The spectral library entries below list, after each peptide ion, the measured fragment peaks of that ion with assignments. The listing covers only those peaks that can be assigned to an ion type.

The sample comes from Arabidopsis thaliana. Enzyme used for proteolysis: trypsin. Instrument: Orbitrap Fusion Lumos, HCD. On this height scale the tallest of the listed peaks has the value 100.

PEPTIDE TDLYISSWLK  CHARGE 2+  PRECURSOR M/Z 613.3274
129.102 46 y1-18
130.086 13 y1-17
136.076 48 Imm-Y
147.113 27 y1
159.092 23 Imm-W
173.129 30 internal IS-28
183.113 11 internal IS-18
189.087 31 a2
201.124 41 internal IS
217.082 91 b2
229.119 27 internal DL
249.160 27 internal LY-28
260.198 16 y2
277.155 17 internal LY
330.167 62 b3
343.142 10 internal SSW-18
361.152 12 internal SSW
446.275 11 y3
465.234 10 a4
474.237 11 internal ISSW
493.231 10 b4
533.309 18 y4
620.342 75 y5
733.426 98 y6
896.489 100 y7
1009.573 42 y8
1124.595 9 y9
Probability: 0.99

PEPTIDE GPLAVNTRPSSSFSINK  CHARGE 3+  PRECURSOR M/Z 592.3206
147.113 15 y1
155.082 58 b2
201.124 11 internal SI
240.171 10 a3
244.130 10 y2-17
261.157 32 y2
268.166 25 b3
311.209 13 a4
339.203 11 b4
573.313 7 y16(3+)
612.326 8 y11(2+)
669.346 35 y12(2+)
718.881 67 y13(2+)
745.888 9 y14-17(2+)
754.398 100 y14(2+)
810.940 55 y15(2+)
966.490 8 y9
Probability: 0.99

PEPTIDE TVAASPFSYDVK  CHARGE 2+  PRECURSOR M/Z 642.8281
120.081 16 Imm-F
129.102 24 y1-18
136.076 24 Imm-Y
143.082 6 internal AA
147.113 10 y1
173.129 100 a2
201.124 48 b2
244.165 6 a3
246.182 6 y2
272.162 18 b3
428.219 5 y7(2+)
610.253 9 internal PFSYD
611.300 7 y5
855.430 38 y7
942.460 17 y8
1013.496 12 y9
1084.530 43 y10
Probability: 0.99